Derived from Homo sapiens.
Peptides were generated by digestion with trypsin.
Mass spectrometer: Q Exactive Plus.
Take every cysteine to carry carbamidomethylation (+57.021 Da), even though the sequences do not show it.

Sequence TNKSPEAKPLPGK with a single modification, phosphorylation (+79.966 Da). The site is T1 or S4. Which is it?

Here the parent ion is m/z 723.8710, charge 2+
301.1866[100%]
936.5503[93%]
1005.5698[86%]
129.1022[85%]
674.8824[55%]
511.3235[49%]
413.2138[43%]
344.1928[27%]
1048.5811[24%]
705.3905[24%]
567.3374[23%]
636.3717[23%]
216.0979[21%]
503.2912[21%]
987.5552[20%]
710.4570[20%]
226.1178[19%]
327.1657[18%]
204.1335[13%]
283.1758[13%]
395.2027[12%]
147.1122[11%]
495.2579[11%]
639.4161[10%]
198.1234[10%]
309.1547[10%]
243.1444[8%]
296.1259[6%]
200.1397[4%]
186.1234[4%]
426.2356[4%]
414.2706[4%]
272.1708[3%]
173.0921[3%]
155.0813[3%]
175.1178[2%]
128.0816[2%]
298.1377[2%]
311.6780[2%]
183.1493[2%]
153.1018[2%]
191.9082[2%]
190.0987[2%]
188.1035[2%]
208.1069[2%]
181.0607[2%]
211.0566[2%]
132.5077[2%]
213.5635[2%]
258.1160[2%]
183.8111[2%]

Modification site S4, peptide TNKS(+79.97)PEAKPLPGK. For b2 at 216.0979 and b3 at 344.1928, S4 gives a match and placement on T1 gives none.

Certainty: firm
Assignments: y1-18 at 129.1022, y1 at 147.1122, int(PG) at 155.0813, y2-18 at 186.1234, a2 at 188.1035, int(AK) at 200.1397, y2 at 204.1335, b2 at 216.0979, int(NK) at 243.1444, y3-18 at 283.1758, int(PEA) at 298.1377, y3 at 301.1866, b3-17 at 327.1657, b3 at 344.1928, b4-98 at 413.2138, y4 at 414.2706, int(PEAK) at 426.2356, y10-98^2 at 503.2912, y5 at 511.3235, y11-98^2 at 567.3374, int(PEAKPL) at 636.3717, y6 at 639.4161, parent-98^2 at 674.8824, y7 at 710.4570, y9 at 936.5503, y10-98 at 1005.5698, b10-98 at 1048.5811